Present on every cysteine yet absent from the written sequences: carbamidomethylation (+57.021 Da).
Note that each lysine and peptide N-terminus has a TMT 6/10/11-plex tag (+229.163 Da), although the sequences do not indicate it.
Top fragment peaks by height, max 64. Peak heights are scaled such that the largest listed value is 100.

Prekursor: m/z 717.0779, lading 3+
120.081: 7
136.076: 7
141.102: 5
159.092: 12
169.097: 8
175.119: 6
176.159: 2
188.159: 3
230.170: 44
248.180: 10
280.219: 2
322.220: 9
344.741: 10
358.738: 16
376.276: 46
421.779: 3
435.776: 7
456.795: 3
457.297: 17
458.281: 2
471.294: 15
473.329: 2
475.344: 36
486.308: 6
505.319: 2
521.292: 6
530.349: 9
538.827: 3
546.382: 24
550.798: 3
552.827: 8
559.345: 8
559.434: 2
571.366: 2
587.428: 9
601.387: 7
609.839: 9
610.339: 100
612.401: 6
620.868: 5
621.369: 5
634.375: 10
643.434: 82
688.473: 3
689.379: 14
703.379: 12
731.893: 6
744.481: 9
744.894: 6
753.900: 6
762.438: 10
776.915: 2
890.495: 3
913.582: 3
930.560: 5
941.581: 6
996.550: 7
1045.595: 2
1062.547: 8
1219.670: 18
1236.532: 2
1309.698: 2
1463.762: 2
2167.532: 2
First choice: KEPGAYDWTPAVK (confidence 0.99)
Chemical formula: C92[13C]12H160N19[15N]3O26 | Theoretical neutral mass: 2148.2188 Da | Matched intensity: 71% | Bonds covered: 11 of 12 | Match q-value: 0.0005 | Source protein: Indolethylamine N-methyltransferase (INMT, O95050) | Protein positions: 100-112 | Order not fixed by the main ion series: P3-G4
Annotation:
  136.08 imm. Y
  141.10 internal PA-CO
  159.09 imm. W
  169.10 internal PA
  230.17 whole tag
  322.22 y4++
  358.74 b2++
  376.28 y1
  435.78 b4++
  471.29 b5++
  475.34 y2
  546.38 y3
  552.83 b6++
  559.43 a1
  587.43 b1
  610.34 b7++
  643.43 y4
  688.47 a2
  703.38 b8++
  744.48 y5
  744.89 b9-H2O++
  753.90 b9++
  913.58 a5
  930.56 y6
  941.58 b5
  1045.60 y7
  1219.67 b7

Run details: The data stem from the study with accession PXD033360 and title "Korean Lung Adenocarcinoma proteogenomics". The material is from Homo sapiens. Sample conditions: material: lung tissue; clinical group: never-smoker lung adenocarcinoma without EGFR or ALK alteration; extract: tryptic peptides, high-pH reversed-phase fraction, global proteome; fraction: 7. Cleaved with trypsin. Mass spectrometer: Q Exactive. Fragmentation method: HCD.